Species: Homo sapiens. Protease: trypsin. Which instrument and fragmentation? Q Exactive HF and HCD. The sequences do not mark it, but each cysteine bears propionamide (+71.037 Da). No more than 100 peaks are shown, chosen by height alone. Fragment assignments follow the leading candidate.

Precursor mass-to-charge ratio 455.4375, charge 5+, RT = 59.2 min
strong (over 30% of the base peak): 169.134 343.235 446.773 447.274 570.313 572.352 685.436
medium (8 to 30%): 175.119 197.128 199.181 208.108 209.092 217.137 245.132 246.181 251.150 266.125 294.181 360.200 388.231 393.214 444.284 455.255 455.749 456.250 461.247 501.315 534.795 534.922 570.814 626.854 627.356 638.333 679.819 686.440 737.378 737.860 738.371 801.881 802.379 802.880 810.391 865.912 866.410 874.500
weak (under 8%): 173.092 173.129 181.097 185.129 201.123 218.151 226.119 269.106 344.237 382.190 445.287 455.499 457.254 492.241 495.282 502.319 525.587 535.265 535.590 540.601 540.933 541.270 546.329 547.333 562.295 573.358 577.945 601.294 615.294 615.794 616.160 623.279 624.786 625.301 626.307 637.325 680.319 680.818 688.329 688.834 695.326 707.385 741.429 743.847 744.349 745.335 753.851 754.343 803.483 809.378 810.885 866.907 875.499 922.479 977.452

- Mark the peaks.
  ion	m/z
y2	246.181
y3	343.235
y4	444.284
b2	245.132
b4	495.282
b6^2	382.190
b8	977.452
b13^2	801.881
b13^3	534.922
b14^2	865.912
y10-17^2	562.295
a2	217.137
y3 isotope	344.237
y4 isotope	445.287
b13^2 isotope	802.379
b13^2 2nd isotope	802.880
b14^2 isotope	866.410
b14^2 2nd isotope	866.907

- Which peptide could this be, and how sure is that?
  1) LMLHMHVDRDPQEQVTPVK 0.99

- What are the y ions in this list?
  y2, y3 and y4.